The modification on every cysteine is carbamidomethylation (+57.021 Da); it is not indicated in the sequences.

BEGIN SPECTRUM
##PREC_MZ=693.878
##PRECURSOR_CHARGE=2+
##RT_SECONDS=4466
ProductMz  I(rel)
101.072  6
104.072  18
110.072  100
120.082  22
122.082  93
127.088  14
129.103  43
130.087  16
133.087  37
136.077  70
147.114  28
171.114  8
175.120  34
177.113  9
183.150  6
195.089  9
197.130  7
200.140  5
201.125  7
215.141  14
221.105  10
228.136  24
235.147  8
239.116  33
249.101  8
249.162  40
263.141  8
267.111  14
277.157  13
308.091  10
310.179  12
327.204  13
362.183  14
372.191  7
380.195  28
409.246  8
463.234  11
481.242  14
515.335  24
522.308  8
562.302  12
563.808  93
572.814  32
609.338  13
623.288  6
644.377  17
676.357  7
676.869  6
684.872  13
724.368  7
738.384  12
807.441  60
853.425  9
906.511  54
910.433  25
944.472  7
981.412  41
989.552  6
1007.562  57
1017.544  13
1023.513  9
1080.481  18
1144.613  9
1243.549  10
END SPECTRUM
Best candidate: LEHTVYELNIR, probability 0.99
Monoisotopic mass: 1385.7303 Da; Intensity explained: 57%; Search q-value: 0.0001; Stretches of unproven order: L1-E2, L8-I10
Peak assignments:
110.072 → imm(H)
563.808 → y(9)-H2O^2
136.077 → imm(Y)
807.441 → y(6)
1007.562 → y(8)
906.511 → y(7)
175.120 → y(1)
239.116 → internal HT
572.814 → y(9)^2
380.195 → b(3)
228.136 → internal LN
515.335 → y(4)
644.377 → y(5)
481.242 → b(4)
215.141 → a(2)
362.183 → b(3)-H2O
267.111 → internal EH
684.872 → precursor-H2O^2
562.302 → b(5)-H2O
463.234 → b(4)-H2O
221.105 → internal HT-H2O
1144.613 → y(9)
263.141 → internal VY
235.147 → internal VY-CO
249.101 → internal EH-H2O
372.191 → b(6)^2
201.125 → internal TV
989.552 → y(8)-H2O
200.140 → internal LN-CO

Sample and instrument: The study's record names Ixodes scapularis and Oryctolagus cuniculus. Sample details: extract: urea protein extract, trypsin digest. Enzyme used for proteolysis: trypsin. Acquired on Q Exactive HF.